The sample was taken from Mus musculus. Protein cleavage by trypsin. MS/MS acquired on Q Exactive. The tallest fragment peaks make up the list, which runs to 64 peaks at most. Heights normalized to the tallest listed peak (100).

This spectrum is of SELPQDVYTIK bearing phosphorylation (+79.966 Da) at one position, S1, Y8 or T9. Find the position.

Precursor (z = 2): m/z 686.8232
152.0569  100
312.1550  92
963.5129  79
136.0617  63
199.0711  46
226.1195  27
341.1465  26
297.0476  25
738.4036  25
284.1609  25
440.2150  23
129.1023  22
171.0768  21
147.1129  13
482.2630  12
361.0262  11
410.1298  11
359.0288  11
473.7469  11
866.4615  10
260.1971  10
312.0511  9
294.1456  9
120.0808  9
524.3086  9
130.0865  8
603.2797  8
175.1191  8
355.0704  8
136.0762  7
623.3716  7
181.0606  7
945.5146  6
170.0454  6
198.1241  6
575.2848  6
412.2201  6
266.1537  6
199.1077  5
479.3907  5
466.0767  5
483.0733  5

Placement on S1 fits b2 at 297.0476, y6 at 738.4036 and y8 at 963.5129; placement on Y8 does not. The evidence from b2 at 297.0476, y6 at 738.4036 and y8 at 963.5129 fits S1 and not T9. Modification site S1, peptide S[Phospho]ELPQDVYTIK.

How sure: 99%
Peak annotations: 129.1023 [y1-H2O]; 130.0865 [y1-NH3]; 136.0762 [imm. Y]; 147.1129 [y1]; 198.1241 [PQ-CO internal]; 199.0711 [b2-H3PO4]; 226.1195 [PQ internal]; 260.1971 [y2]; 297.0476 [b2]; 312.1550 [b3-H3PO4]; 341.1465 [PQD internal]; 410.1298 [b3]; 440.2150 [PQDV internal]; 473.7469 [y8-NH3++]; 482.2630 [y8++]; 524.3086 [y4]; 603.2797 [PQDVY internal]; 623.3716 [y5]; 738.4036 [y6]; 866.4615 [y7]; 963.5129 [y8]